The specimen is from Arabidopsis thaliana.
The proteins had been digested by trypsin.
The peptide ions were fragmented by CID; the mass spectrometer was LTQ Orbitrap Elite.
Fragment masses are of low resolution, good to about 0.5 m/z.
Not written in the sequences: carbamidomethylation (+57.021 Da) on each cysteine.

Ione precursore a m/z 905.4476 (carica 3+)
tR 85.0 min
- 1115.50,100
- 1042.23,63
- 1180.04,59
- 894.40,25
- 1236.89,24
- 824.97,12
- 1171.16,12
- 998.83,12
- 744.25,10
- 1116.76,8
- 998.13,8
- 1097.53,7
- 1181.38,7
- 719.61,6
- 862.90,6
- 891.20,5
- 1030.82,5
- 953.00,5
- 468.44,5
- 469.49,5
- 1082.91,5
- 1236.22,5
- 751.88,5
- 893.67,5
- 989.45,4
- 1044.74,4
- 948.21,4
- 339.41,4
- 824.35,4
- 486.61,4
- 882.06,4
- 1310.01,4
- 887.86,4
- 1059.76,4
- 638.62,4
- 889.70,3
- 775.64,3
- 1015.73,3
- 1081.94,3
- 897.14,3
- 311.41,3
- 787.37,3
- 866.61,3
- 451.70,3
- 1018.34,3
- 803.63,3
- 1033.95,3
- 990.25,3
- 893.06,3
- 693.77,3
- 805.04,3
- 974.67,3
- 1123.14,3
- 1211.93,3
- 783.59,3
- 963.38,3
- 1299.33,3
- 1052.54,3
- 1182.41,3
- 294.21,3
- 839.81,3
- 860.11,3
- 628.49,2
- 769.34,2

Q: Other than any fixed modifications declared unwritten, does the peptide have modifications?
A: No modification to report.

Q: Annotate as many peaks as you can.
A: y12++ 719.61, y17++ 998.13, y19++ +FS 1115.50, y20++ +E 1180.04, y21++ +L 1236.22

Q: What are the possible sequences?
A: ENLEFSTDELVKEVENSISEFKK, 99%

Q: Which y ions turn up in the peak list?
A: y12, y17, y19, y20 and y21.

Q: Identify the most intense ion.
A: m/z 1115.50 is y19++: the last 19 residues (FSTDELVKEVENSISEFKK), charge 2+.

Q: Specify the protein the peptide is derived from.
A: Trigger factor-like protein TIG, Chloroplastic (TIG, Q8S9L5), residues 487 to 509; it is shared, with other genes numbering 1.